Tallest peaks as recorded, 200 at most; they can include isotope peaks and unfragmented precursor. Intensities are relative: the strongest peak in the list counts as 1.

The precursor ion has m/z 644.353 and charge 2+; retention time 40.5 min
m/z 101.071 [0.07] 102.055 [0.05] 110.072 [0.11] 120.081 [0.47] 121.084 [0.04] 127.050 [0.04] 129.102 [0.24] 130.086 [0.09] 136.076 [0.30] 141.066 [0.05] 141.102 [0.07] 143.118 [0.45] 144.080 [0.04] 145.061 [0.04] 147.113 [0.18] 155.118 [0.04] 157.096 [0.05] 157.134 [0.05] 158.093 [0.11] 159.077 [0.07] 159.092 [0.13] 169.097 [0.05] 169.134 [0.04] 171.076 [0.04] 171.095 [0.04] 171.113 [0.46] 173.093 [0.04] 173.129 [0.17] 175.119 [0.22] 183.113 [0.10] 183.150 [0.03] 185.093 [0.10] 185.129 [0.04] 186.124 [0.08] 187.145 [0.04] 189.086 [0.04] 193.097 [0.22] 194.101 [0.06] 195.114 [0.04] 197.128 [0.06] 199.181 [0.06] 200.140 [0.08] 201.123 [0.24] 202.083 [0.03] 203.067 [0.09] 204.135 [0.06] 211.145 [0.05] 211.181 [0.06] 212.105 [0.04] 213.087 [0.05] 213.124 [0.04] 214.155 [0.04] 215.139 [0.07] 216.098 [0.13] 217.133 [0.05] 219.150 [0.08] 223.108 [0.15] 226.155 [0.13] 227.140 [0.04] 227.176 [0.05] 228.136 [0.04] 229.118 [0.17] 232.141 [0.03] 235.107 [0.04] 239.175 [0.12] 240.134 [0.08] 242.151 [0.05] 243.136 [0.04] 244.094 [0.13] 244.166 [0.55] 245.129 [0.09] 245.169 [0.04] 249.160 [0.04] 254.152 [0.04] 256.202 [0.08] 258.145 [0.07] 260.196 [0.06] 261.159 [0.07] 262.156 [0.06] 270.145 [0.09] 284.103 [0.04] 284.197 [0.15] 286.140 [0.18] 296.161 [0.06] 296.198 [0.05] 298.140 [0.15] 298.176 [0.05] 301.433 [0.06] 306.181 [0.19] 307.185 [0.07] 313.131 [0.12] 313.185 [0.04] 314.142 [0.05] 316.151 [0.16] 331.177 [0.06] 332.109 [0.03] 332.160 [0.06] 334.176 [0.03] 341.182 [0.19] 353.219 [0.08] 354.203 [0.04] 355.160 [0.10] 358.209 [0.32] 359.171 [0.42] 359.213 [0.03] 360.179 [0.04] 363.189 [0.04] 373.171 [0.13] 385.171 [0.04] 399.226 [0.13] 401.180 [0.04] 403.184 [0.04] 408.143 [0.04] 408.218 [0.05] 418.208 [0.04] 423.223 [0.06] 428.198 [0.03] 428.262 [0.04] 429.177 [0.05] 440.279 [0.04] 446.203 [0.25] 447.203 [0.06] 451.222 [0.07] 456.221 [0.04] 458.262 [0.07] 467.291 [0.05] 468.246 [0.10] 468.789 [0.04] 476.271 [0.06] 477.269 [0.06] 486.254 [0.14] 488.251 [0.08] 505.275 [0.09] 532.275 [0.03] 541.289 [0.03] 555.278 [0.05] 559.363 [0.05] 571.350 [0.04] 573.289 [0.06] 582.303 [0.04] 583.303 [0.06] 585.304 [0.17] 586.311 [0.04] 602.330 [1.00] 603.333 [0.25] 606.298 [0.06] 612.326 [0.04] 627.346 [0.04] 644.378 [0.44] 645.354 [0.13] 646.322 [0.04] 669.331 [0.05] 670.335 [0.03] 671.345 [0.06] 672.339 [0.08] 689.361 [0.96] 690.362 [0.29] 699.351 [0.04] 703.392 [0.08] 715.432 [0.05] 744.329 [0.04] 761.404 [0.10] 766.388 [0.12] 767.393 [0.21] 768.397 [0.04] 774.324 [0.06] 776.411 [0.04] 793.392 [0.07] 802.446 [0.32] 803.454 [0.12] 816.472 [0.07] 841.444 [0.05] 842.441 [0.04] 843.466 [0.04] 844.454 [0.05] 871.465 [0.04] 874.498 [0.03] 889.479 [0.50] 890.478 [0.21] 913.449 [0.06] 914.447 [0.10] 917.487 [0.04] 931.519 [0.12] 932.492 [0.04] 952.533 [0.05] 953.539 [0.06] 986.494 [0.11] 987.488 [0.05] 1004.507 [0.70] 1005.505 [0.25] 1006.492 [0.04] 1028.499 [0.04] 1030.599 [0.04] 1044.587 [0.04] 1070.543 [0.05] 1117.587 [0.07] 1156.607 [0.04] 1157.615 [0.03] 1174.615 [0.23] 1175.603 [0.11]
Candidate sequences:
- LGLDSLSPFNPK: 0.99
Formula: C59H94N14O18
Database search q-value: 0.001
Protein: Formimidoyltransferase-cyclodeaminase (FTCD, A0A9L0R6P5)
Position in protein: 307-318
Measured neutral mass: 1286.691 Da
What each peak is: 120.081 [F immonium]; 121.084 [F immonium isotope]; 129.102 [y1-H2O]; 130.086 [y1-NH3]; 143.118 [a2]; 147.113 [y1]; 157.096 [int SP-CO]; 171.113 [b2]; 173.129 [int SL-CO]; 183.113 [int SL-H2O]; 185.093 [int SP]; 201.123 [int SL]; 203.067 [int DS]; 212.105 [int NP]; 217.133 [int PF-CO]; 226.155 [y2-H2O]; 227.140 [y2-NH3]; 229.118 [int LD]; 244.166 [y2]; 245.129 [int PF]; 245.169 [y2 isotope]; 256.202 [a3]; 284.197 [b3]; 286.140 [int GLD]; 298.140 [int LDS-H2O]; 298.176 [int LSP]; 316.151 [int LDS]; 332.160 [int SPF]; 341.182 [y3-NH3]; 358.209 [y3]; 359.171 [int PFN]; 359.213 [y3 isotope]; 373.171 [int GLDS]; 399.226 [b4]; 403.184 [int DSLS]; 446.203 [int SPFN]; 447.203 [int SPFN isotope]; 456.221 [int PFNP]; 458.262 [a5]; 468.246 [b5-H2O]; 486.254 [b5]; 488.251 [y4-NH3]; 505.275 [y4]; 585.304 [y5-NH3]; 586.311 [y5-NH3 isotope]; 602.330 [y5]; 603.333 [y5 isotope]; 671.345 [y6-H2O]; 672.339 [y6-NH3]; 689.361 [y6]; 690.362 [y6 isotope]; 802.446 [y7]; 803.454 [y7 isotope]; 871.465 [y8-H2O]; 889.479 [y8]; 890.478 [y8 isotope]; 986.494 [y9-H2O]; 1004.507 [y9]; 1005.505 [y9 isotope]; 1117.587 [y10]; 1156.607 [y11-H2O]; 1157.615 [y11-H2O isotope]; 1174.615 [y11]

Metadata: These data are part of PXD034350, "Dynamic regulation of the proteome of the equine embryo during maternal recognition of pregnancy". Material from Equus caballus was analysed. Sample conditions: material: embryo (conceptus). Protein digestion was performed with trypsin. The spectra come from Q Exactive HF, and fragmentation was by HCD.